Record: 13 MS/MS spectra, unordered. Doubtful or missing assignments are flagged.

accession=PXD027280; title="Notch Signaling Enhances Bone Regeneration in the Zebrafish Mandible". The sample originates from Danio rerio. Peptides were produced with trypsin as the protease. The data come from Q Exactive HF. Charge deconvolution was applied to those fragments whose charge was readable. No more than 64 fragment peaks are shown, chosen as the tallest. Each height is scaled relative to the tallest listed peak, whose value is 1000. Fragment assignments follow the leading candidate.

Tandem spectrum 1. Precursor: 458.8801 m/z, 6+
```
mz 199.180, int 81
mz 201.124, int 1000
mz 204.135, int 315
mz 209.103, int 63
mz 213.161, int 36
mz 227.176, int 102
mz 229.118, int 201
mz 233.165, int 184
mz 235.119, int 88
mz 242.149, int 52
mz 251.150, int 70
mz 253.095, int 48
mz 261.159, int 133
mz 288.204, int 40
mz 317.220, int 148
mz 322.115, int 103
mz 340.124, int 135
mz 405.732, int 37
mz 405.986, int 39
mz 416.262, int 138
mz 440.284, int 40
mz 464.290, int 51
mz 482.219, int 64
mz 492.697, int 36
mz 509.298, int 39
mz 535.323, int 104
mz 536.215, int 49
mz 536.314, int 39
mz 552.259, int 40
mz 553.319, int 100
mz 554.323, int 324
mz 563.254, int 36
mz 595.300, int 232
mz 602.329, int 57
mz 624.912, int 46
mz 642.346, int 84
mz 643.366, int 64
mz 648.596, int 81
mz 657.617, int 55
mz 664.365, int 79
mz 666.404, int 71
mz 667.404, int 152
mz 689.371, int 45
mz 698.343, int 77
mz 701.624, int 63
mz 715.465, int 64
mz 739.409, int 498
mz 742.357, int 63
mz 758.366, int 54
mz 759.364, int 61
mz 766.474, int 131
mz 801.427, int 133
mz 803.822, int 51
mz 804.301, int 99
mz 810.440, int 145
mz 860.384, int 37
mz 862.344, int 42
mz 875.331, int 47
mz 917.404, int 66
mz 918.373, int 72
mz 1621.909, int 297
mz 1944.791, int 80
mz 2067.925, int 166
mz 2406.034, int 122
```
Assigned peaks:
a2	201.124
y2	204.135
b2	229.118
y3	317.220
SDH-H2O internal	322.115
SDH internal	340.124
y4	464.290
y5	535.323
y6	664.365
y12^2	698.343
y13-NH3^2	758.366
y7	801.427
y16^2	917.404
y18	2067.925
Likeliest peptide: LDLSDHPHDDAHGFQFDHEAFLGK, 90%

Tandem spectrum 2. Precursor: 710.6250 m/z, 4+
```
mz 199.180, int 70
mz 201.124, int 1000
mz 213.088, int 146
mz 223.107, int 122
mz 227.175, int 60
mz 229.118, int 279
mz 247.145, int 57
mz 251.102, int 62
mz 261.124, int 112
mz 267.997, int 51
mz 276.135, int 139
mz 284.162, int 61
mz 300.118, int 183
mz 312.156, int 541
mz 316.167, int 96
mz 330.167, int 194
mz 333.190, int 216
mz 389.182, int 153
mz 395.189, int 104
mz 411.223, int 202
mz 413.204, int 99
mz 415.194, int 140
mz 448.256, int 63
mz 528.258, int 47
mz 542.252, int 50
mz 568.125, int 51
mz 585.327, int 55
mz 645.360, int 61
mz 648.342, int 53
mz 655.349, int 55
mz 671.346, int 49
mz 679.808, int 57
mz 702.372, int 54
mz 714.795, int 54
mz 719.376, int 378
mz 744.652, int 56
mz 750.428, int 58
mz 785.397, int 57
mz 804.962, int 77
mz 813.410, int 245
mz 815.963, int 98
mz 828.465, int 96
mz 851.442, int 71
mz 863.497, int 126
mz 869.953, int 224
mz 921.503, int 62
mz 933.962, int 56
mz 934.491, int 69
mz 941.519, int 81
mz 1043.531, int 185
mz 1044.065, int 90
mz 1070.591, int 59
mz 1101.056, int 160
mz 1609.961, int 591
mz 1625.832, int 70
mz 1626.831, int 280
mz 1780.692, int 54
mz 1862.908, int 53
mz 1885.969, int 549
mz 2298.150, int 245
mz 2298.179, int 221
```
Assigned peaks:
a2	201.124
PD internal	213.088
b2	229.118
FV internal	247.145
QF internal	276.135
PDS internal	300.118
b3-H2O	312.156
y2-NH3	316.167
b3	330.167
y2	333.190
b4-H2O	411.223
LPDS internal	413.204
y13^2	813.410
y14^2	869.953
y15-H2O^2	934.491
y17^2	1043.531
y18^2	1101.056
y13	1625.832
y15	1885.969
y19	2298.179
Likeliest peptide: DLTVLPDSLFLGPHETHLQFFVWK, 90%

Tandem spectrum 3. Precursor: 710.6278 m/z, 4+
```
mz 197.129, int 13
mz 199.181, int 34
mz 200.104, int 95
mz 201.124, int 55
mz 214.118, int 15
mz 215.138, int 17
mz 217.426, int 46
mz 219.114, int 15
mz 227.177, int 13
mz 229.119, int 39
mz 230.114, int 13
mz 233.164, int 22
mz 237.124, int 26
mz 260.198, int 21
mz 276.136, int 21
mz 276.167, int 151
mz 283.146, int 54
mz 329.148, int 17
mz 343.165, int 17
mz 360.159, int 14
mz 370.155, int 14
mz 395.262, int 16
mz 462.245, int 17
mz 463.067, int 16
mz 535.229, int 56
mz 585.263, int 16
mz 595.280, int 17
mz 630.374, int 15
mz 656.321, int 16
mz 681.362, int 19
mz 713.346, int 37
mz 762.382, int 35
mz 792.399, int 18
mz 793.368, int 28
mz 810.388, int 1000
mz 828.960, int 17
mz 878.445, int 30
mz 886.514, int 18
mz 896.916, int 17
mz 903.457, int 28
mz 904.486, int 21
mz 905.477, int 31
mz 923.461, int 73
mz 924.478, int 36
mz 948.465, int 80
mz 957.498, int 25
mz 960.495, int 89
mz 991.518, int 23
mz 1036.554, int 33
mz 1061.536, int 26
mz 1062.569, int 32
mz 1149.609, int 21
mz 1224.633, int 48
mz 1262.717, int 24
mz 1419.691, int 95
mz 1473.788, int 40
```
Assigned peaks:
LL-CO internal	199.181
b2	200.104
LS internal	201.124
NV internal	214.118
LL internal	227.177
y2	276.167
b3	329.148
ENV internal	343.165
y9^2	462.245
PGAHGD internal	535.229
y5	585.263
y6	656.321
y7	713.346
y8-NH3	793.368
y8	810.388
y9-H2O	905.477
y9	923.461
y10	1036.554
y23^2	1149.609
y12	1224.633
Likeliest peptide: AQENVLLSPHGVASVLGMLLPGAHGDTR, 90%

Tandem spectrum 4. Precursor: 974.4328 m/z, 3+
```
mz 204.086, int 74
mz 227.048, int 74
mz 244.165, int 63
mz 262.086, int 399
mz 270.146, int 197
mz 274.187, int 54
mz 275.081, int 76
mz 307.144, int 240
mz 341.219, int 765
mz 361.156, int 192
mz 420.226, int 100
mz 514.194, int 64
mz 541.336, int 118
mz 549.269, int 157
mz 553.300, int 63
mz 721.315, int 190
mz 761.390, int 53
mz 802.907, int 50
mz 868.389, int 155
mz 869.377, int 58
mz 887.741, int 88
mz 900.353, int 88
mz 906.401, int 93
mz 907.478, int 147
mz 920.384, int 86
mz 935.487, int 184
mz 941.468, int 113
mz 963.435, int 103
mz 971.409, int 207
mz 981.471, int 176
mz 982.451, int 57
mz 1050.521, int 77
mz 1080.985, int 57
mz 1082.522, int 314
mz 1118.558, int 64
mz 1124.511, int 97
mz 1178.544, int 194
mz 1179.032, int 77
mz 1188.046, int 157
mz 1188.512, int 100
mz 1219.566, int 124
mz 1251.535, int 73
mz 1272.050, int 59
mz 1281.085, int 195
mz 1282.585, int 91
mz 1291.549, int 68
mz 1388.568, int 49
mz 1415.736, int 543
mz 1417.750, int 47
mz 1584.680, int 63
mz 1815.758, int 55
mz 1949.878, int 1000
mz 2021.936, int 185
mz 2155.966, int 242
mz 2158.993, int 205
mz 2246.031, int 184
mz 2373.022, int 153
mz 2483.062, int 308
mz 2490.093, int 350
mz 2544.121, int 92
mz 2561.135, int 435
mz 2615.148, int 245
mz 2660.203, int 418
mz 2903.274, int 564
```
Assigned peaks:
y2	244.165
b2	275.081
y3	341.219
y5	553.300
b14-NH3^2	721.315
y22^2	1178.544
y20	2155.966
Likeliest peptide: C[Carbamidomethyl]NSGFSLSGSPNLHC[Carbamidomethyl]SDDGTFKPDPPK, 60%; anything else, 40%

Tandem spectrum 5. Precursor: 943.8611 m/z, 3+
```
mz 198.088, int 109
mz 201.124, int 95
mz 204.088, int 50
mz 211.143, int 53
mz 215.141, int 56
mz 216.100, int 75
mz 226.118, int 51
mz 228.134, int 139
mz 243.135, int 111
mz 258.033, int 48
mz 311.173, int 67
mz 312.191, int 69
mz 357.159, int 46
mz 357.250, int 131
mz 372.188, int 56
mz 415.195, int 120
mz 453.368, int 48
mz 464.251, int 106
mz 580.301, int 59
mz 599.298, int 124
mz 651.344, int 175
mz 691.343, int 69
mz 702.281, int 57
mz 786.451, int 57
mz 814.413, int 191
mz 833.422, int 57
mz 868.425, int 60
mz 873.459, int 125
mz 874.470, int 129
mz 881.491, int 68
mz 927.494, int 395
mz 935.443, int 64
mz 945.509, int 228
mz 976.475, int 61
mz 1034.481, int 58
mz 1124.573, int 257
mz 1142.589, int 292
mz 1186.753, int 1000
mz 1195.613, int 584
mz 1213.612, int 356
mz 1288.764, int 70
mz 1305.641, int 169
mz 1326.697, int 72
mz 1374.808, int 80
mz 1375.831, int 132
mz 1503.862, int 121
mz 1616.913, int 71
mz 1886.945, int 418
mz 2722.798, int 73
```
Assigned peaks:
NT-H2O internal	198.088
TV internal	201.124
NT internal	216.100
IN internal	228.134
LE internal	243.135
PTL internal	312.191
b8^2	464.251
b6	651.344
b7	814.413
b8	927.494
b10-H2O	1124.573
b10	1142.589
y10	1186.753
b11-H2O	1195.613
b11	1213.612
b12	1326.697
y12	1374.808
y13	1503.862
Likeliest peptide: HTVALEYINTAIESTPTLIELFLIK, 90%

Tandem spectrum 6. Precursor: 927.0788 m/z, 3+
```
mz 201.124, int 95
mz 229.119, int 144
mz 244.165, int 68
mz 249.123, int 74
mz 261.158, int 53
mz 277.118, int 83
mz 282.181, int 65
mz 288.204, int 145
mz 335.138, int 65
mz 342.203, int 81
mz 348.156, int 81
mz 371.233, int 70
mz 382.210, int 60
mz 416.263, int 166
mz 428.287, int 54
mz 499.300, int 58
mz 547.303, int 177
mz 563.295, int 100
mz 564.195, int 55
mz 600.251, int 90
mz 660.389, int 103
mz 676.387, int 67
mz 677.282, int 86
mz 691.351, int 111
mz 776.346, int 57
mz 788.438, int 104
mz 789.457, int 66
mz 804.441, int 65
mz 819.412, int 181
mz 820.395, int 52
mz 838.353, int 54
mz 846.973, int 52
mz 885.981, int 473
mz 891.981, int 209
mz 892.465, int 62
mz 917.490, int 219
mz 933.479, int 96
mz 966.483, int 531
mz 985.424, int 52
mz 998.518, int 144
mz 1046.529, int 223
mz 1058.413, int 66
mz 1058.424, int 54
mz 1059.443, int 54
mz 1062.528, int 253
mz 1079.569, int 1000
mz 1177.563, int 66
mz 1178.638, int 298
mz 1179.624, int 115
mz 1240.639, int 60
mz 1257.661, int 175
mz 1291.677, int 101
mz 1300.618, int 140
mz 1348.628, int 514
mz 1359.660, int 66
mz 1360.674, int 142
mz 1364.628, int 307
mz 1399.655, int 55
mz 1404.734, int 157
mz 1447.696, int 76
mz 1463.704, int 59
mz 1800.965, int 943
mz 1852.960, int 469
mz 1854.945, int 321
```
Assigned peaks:
y2	288.204
b3	335.138
y3	416.263
y4	547.303
y5	660.389
y6	788.438
y7	917.490
y8	1046.529
y9	1177.563
y11	1348.628
y12	1447.696
Likeliest peptide: YGNM[Oxidation]LNGYQM[Oxidation]QVGNMEEQLMQLR, 75%; YGNMLNGYQM[Oxidation]QVGNM[Oxidation]EEQLMQLR, 10%; YGNM[Oxidation]LNGYQMQVGNM[Oxidation]EEQLMQLR, 10%
Positional isomers that this scan does not fully resolve.

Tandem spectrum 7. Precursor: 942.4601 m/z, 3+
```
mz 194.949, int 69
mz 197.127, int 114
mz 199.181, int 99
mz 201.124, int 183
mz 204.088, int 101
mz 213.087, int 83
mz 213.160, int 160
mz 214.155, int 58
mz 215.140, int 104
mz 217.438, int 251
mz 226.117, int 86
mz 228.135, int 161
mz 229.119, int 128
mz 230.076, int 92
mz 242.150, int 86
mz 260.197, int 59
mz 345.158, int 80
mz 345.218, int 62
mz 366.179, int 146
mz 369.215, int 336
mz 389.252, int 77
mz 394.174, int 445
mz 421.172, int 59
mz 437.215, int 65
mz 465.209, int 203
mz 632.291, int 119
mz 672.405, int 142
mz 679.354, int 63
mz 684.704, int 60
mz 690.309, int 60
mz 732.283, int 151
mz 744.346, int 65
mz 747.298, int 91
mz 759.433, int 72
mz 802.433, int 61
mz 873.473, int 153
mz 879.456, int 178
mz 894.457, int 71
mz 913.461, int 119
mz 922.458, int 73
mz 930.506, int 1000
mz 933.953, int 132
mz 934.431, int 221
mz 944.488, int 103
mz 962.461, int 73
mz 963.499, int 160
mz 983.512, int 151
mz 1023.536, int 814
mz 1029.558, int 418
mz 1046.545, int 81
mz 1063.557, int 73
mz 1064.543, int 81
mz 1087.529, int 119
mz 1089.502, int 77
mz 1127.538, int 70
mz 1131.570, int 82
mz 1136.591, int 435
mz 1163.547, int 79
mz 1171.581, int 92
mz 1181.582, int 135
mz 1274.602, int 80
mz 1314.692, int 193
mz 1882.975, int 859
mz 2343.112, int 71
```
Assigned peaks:
APG internal	226.117
AGV internal	228.135
a4	366.179
y3	389.252
b4	394.174
a5	437.215
b5	465.209
y6	672.405
y7	759.433
y8	873.473
y9-NH3	913.461
y9	930.506
y10	1029.558
y13	1314.692
y24-H2O	2343.112
Likeliest peptide: [Gln->pyro-Glu]-QNAPAPGMFAQGMAGVDGLVGNSPSVTIR, 90%

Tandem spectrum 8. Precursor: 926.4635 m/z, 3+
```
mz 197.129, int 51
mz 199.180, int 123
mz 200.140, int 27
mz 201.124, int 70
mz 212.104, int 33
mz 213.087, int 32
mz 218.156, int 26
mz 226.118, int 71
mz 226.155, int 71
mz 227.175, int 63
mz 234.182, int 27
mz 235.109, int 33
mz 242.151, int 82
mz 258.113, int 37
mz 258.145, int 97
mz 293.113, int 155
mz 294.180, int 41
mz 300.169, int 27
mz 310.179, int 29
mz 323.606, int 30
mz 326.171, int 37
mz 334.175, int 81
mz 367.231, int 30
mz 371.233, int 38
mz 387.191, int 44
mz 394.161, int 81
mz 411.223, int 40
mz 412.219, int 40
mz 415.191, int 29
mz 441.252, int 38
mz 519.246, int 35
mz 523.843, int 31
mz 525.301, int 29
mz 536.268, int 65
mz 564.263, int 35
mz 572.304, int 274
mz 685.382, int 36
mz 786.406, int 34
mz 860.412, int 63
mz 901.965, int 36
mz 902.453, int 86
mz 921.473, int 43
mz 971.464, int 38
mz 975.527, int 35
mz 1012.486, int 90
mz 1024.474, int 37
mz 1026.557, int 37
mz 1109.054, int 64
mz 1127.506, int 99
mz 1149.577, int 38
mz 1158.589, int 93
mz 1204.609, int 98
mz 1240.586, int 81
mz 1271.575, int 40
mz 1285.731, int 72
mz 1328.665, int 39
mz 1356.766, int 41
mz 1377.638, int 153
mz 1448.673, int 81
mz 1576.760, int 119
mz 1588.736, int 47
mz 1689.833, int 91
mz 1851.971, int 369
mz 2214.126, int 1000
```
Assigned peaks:
PGG internal	212.104
GTV internal	258.145
b3	334.175
GTVL internal	371.233
YET internal	394.161
PGGTV internal	412.219
PGGTVL internal	525.301
b5	564.263
y15^2	901.965
y8	1012.486
y9	1127.506
y21-NH3^2	1149.577
y10	1240.586
y11	1377.638
y12	1448.673
y13	1576.760
y14	1689.833
y20	2214.126
Likeliest peptide: GIYETPGGTVLLQAHLDIETFTMDR, 90%

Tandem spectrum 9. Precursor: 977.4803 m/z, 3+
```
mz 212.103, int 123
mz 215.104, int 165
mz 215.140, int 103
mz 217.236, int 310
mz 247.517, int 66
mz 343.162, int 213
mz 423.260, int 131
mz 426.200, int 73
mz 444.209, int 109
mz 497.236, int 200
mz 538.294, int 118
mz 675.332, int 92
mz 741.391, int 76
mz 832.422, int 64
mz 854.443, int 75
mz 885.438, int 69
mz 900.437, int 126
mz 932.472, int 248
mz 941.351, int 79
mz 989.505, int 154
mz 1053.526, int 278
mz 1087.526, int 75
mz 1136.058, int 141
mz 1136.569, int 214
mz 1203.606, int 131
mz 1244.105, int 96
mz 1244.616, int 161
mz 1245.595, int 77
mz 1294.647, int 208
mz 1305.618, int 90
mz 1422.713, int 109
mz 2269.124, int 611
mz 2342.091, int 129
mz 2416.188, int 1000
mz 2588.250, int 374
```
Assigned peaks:
b2	215.104
b3	343.162
y3	423.260
b4-H2O	426.200
b4	444.209
b5-H2O	497.236
y4	538.294
y15^2	832.422
y17^2	932.472
y19^2	1053.526
y22^2	1244.105
y22^2+i	1244.616
b23-H2O^2	1245.595
y23^2	1294.647
y20	2269.124
y21	2416.188
y23	2588.250
Likeliest peptide: DVQTAFYEIAEELGGMSRPQAVDYIK, 90%

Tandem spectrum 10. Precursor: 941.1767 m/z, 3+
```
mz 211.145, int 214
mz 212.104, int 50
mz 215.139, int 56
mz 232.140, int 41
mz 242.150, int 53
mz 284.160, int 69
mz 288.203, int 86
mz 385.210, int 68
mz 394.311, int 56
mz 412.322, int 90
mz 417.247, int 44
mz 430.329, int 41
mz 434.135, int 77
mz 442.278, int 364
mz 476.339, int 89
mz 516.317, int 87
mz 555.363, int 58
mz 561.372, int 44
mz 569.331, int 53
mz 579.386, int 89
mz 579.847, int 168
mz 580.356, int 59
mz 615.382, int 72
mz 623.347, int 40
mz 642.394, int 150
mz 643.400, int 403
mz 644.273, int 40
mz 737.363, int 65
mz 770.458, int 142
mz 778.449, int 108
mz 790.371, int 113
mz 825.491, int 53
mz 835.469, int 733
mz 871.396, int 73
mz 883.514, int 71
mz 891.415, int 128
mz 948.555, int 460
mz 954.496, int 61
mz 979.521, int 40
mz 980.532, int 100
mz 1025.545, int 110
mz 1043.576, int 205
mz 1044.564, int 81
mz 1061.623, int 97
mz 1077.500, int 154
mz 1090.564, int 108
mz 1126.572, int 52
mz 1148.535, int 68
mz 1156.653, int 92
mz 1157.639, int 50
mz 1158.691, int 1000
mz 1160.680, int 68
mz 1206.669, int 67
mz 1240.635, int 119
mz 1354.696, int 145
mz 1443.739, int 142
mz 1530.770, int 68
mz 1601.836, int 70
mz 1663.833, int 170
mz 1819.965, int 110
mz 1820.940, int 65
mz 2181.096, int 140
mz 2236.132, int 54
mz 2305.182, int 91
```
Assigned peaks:
PL internal	211.145
IT internal	215.139
b3-H2O	284.160
y2	288.203
b4-H2O	385.210
y3	417.247
y4	516.317
b6-H2O	569.331
y10^2	579.847
y5	615.382
y6	778.449
y7	835.469
y8	948.555
y10	1158.691
b16	1663.833
y17	1819.965
Likeliest peptide: TSITLAWTKPTYDGGAPLIGYVVEIR, 90%

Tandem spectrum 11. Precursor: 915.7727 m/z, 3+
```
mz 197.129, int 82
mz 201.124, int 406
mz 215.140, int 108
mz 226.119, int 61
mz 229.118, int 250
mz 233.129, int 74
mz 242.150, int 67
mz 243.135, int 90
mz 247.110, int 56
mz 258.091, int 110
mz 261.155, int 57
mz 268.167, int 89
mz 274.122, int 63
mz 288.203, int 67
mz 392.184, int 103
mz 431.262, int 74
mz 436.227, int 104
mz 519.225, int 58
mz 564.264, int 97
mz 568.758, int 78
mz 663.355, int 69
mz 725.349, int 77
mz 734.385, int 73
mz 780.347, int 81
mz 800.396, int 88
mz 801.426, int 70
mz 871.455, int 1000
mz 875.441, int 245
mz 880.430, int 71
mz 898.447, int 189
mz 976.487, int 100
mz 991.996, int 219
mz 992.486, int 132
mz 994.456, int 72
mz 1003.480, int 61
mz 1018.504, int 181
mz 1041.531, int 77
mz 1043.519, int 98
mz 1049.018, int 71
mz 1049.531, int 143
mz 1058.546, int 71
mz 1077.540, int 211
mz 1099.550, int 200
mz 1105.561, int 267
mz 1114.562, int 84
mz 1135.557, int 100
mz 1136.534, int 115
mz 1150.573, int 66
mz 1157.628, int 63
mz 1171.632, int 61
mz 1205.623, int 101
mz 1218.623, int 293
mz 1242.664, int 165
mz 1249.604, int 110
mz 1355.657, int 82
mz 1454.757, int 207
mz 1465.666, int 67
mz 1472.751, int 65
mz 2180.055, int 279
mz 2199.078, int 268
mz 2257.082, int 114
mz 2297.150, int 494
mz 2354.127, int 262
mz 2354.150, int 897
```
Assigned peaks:
a2	201.124
b2	229.118
y5-NH3^2	274.122
b3	392.184
y8^2	436.227
y5	564.264
y8	871.455
y18^2	992.486
y9	1018.504
y19^2	1049.018
y10	1105.561
y11	1218.623
y13	1454.757
y20	2257.082
y21	2354.127
Likeliest peptide: DLYPC[Carbamidomethyl]LVDAEDHVISFPPITNSDK, 90%

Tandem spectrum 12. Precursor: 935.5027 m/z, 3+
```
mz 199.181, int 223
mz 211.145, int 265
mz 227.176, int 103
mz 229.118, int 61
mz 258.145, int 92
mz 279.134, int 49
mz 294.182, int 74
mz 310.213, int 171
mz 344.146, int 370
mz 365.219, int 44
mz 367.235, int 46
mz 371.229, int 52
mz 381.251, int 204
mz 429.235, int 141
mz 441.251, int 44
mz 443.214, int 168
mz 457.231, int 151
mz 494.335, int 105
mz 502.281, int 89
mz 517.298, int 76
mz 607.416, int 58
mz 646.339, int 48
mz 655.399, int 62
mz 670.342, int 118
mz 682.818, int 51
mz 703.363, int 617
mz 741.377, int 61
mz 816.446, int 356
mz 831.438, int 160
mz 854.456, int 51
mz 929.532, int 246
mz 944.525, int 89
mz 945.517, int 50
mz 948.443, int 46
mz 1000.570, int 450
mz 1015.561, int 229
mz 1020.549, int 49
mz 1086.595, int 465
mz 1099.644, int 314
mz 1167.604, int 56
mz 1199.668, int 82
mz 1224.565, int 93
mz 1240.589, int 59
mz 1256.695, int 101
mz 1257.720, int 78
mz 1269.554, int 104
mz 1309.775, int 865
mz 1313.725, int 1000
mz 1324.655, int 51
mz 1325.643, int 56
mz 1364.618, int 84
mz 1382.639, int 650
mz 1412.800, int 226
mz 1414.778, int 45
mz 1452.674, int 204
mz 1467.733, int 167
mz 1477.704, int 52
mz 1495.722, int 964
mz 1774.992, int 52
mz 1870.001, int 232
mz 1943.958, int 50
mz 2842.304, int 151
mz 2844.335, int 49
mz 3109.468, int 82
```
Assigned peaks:
a2	199.181
IP internal	211.145
b2	227.176
PLV internal	310.213
y3-H2O	371.229
GIPL internal	381.251
PLVAI internal	494.335
y4	517.298
PLVAIL internal	607.416
y5	646.339
b12-H2O^2	682.818
y6	703.363
y7	816.446
y8	929.532
y9	1000.570
y10	1099.644
b10	1224.565
y12	1309.775
b12-H2O	1364.618
b12	1382.639
a13	1467.733
b13-H2O	1477.704
b13	1495.722
Likeliest peptide: LLSQLQHC[Carbamidomethyl]EDTGIPLVAILGEQELK, 90%

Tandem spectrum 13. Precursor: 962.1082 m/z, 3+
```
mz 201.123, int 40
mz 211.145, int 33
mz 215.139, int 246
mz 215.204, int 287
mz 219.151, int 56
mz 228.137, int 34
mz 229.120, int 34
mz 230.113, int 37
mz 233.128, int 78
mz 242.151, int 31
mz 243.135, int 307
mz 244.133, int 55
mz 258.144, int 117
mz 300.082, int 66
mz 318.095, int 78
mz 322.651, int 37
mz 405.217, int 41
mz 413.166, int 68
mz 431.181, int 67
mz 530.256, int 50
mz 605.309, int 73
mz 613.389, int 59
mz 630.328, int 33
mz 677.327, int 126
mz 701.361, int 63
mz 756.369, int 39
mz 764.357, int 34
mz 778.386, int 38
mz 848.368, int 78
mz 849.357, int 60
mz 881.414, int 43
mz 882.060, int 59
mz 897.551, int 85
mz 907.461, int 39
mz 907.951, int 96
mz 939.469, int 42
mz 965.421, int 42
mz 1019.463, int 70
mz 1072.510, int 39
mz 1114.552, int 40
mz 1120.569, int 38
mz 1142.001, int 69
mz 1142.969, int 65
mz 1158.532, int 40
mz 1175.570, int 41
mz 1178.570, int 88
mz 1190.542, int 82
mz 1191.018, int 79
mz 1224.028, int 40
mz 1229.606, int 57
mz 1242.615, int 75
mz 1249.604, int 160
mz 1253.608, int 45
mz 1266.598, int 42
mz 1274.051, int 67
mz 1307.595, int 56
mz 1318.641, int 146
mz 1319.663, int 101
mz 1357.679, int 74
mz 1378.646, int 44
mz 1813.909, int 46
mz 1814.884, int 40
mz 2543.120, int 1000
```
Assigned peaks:
a2	215.139
b2	243.135
y5	677.327
y17^2	1019.463
y19^2	1142.001
y9	1178.570
y10	1249.604
y11	1378.646
y21	2543.120
Likeliest peptide: EIVPYNMAHNAEHEAC[Carbamidomethyl]DLLMEIER, 90%